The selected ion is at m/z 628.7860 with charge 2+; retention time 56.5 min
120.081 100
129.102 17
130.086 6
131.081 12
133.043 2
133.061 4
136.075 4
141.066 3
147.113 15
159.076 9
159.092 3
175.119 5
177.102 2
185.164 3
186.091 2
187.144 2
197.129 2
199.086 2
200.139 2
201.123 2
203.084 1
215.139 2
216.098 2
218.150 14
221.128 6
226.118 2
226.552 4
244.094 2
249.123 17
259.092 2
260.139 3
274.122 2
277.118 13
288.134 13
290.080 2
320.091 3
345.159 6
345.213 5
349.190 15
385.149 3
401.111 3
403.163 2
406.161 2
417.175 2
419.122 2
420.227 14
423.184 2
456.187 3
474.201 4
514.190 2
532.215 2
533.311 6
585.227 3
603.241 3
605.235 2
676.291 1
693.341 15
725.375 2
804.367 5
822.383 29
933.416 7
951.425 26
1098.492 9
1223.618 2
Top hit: GTFEEC[Carbamidomethyl]LAMAK, probability 0.99
Mods: carbamidomethylation on C6
Matched intensity: 84%
Bond coverage: 9 of 10
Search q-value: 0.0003
Source protein: Pyrimidine-nucleoside phosphorylase (Ferpe_0082, H9U9Q1)
Residues: 286-296
Assignments: 147.113 -> y1, 218.150 -> y2, 349.190 -> y3, 420.227 -> y4, 533.311 -> y5, 693.341 -> y6, 822.383 -> y7, 951.425 -> y8, 1098.492 -> y9, 159.076 -> b2, 129.102 -> y1-H2O, 130.086 -> y1-NH3, 200.139 -> y2-H2O, 201.123 -> y2-NH3, 804.367 -> y7-H2O, 933.416 -> y8-H2O, 141.066 -> b2-H2O, 288.134 -> b3-H2O, 417.175 -> b4-H2O, 131.081 -> a2, 203.084 -> internal AM, 221.128 -> internal TF-CO, 249.123 -> internal TF, 259.092 -> internal EE, 274.122 -> internal C[Carbamidomethyl]L, 277.118 -> internal FE, 290.080 -> internal EC[Carbamidomethyl], 345.159 -> internal C[Carbamidomethyl]LA, 401.111 -> internal EEC[Carbamidomethyl]-H2O, 403.163 -> internal EC[Carbamidomethyl]L, 406.161 -> internal FEE, 419.122 -> internal EEC[Carbamidomethyl], 474.201 -> internal EC[Carbamidomethyl]LA, 120.081 -> F immonium, 133.043 -> C(cam) immonium

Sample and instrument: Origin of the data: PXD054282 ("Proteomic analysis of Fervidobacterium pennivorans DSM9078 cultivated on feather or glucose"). The analysed material came from Fervidobacterium pennivorans DSM 9078. Experimental condition: strain: DSM 9078; genome: CP003260. Protein cleavage by trypsin. MS used: Orbitrap Exploris 480.